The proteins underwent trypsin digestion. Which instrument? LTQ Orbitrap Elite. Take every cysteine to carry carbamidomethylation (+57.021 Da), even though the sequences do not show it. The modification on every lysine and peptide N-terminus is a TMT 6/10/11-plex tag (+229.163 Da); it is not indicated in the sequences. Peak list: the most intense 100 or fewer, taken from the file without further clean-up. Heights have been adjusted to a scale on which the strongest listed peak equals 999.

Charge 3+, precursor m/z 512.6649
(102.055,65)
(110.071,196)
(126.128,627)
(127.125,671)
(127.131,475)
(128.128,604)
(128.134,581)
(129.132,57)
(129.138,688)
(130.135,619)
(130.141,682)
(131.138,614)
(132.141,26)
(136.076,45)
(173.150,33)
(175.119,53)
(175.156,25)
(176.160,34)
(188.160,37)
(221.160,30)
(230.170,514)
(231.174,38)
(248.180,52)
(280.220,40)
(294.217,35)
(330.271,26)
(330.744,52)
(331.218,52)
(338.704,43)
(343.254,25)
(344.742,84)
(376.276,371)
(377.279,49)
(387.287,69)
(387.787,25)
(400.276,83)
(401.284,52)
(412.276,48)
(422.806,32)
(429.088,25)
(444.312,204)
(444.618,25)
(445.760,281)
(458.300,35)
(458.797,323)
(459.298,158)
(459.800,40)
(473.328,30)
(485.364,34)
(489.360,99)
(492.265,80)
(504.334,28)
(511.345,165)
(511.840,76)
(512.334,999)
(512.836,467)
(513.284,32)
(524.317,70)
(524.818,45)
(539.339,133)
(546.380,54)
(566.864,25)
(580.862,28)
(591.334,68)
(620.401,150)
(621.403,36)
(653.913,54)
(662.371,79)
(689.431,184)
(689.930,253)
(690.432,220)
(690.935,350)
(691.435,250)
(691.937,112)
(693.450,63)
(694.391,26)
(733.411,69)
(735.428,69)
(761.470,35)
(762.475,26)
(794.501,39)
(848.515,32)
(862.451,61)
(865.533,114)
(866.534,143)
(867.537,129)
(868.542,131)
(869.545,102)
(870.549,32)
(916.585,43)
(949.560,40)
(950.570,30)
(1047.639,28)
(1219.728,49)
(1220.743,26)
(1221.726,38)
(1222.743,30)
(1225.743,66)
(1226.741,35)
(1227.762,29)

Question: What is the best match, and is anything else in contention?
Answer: KTLDMIK
Confidence: confident

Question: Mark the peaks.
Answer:
- 126.13: tag reporter
- 127.13: tag reporter
- 127.13: tag reporter
- 128.13: tag reporter
- 128.13: tag reporter
- 129.13: tag reporter
- 129.14: tag reporter
- 130.14: tag reporter
- 130.14: tag reporter
- 131.14: tag reporter
- 132.14: tag reporter isotope
- 230.17: intact tag
- 231.17: intact tag isotope
- 294.22: b1++
- 344.74: b2++
- 376.28: y1
- 377.28: y1 isotope
- 458.80: b4++
- 459.30: b4++ isotope
- 459.80: b4++ 2nd isotope
- 489.36: y2
- 524.32: b5++
- 524.82: b5++ isotope
- 580.86: b6++
- 620.40: y3
- 621.40: y3 isotope
- 735.43: y4
- 848.52: y5
- 916.59: b4
- 949.56: y6
- 950.57: y6 isotope

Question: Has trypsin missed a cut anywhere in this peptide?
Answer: 1, after K1.

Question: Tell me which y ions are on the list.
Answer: y1, y2, y3, y4, y5 and y6.